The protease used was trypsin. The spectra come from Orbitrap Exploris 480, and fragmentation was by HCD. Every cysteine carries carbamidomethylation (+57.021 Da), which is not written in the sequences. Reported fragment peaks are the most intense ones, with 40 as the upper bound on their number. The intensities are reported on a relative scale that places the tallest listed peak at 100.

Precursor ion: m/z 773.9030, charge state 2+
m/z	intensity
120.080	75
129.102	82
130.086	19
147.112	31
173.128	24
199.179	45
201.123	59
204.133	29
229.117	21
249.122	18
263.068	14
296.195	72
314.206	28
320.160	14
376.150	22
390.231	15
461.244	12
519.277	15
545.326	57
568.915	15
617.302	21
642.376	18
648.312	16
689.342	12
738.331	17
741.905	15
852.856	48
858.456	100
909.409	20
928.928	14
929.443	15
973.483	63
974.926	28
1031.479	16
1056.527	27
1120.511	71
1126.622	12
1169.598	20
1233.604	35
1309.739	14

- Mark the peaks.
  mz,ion
147.112,y1
204.133,y2
390.231,y4
519.277,y5
648.312,y6
858.456,y8
973.483,y9
1120.511,y10
1233.604,y11
617.302,y11²⁺
201.123,b2
314.206,b3
689.342,b6
129.102,y1-H2O
130.086,y1-NH3
1169.598,y11-CH4SO
296.195,b3-H2O
173.128,a2
741.905,prec-CH4SO²⁺
263.068,internal M(+15.99)D
376.150,internal LM(+15.99)D
461.244,internal SLLM(+15.99)

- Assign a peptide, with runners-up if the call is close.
  ISLLM(+15.99)DPLEESVGK
ID confidence: high

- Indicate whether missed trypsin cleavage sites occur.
  The peptide contains none.

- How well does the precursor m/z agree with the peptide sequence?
  theoretical_mz=773.9053; error=-2.9 ppm.

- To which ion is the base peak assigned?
  m/z 858.456 is identified as y8, representing the last 8 residues (PLEESVGK), charge 1+.